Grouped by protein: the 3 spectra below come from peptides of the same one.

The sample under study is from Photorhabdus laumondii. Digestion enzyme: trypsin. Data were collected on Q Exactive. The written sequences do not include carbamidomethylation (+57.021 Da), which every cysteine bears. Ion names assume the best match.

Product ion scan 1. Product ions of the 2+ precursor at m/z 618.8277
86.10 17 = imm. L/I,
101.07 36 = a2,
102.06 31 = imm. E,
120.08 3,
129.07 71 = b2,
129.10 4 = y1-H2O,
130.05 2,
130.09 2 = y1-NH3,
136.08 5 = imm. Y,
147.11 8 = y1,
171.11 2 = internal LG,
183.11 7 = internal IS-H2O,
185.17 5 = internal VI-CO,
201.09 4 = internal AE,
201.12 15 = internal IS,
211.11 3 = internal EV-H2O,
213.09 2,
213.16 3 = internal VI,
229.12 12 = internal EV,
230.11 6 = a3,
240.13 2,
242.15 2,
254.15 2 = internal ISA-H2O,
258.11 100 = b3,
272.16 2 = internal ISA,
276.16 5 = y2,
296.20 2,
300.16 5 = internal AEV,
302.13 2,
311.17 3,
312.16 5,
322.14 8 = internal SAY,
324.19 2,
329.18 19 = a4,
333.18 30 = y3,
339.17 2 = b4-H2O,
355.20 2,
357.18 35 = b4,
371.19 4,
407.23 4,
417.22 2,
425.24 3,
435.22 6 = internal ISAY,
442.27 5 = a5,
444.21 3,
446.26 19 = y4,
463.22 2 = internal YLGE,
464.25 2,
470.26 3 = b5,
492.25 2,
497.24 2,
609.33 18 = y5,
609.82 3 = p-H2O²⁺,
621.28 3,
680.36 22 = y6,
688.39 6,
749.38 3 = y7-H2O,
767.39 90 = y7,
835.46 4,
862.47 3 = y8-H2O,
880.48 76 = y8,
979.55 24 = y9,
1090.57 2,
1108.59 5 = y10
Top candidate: GAEVISAYLGEK
Chance of being right: 99%

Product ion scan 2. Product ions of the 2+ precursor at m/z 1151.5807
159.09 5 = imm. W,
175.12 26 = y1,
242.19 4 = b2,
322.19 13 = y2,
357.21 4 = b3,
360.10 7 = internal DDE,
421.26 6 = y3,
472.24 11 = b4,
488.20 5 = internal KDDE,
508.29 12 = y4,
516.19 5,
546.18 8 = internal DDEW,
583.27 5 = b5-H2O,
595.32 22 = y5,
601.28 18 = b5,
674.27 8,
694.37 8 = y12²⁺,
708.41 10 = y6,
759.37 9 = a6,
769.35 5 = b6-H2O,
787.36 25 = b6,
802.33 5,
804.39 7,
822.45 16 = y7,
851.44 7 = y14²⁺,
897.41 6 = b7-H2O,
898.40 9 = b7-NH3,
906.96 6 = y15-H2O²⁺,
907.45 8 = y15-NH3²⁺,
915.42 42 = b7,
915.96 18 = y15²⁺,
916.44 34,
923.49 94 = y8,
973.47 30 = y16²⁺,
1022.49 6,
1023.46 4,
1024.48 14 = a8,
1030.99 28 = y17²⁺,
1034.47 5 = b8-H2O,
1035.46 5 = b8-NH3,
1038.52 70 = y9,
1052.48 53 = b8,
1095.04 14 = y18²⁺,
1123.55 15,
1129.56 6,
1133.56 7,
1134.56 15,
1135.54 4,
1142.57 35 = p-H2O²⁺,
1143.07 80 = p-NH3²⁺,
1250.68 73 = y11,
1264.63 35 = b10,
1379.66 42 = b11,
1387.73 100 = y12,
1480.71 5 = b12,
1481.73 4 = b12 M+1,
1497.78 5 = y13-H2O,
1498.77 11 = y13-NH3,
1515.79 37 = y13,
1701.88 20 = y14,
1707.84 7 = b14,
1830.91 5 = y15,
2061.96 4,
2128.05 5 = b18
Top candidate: IKDDEWQHVIDTNLSSVFR
Chance of being right: 99%

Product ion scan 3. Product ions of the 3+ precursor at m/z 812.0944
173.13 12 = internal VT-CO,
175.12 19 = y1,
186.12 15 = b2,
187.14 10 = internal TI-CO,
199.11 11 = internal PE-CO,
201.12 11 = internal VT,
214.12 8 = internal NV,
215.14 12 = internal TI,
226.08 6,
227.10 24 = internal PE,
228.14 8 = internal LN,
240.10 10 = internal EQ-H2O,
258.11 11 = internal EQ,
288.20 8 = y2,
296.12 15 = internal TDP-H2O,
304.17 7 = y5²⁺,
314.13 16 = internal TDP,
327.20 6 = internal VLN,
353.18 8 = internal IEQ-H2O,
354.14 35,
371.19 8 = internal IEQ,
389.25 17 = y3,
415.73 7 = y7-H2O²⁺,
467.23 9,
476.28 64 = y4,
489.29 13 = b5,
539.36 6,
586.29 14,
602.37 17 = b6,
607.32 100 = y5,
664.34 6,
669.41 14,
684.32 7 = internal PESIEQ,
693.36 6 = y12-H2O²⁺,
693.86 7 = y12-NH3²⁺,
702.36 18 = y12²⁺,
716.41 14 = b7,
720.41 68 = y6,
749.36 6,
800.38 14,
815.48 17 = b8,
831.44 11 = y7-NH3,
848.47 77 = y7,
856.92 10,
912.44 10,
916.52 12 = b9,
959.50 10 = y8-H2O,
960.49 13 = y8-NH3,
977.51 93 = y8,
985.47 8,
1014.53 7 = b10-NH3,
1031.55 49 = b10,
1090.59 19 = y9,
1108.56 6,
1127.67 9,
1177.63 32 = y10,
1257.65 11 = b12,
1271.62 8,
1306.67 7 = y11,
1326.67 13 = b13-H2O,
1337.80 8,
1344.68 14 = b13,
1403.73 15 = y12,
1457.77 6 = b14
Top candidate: GKGFVLNVTDPESIEQLMSTIR
Chance of being right: 99%

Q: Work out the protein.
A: 3-oxoacyl-[acyl-carrier-protein] reductase (fabG, A0A6L9JFR1).

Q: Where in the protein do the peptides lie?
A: GAEVISAYLGEK (41-52), GKGFVLNVTDPESIEQLMSTIR (53-74), IKDDEWQHVIDTNLSSVFR (98-116).

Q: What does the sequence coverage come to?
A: Coverage = 53/244 residues = 22%.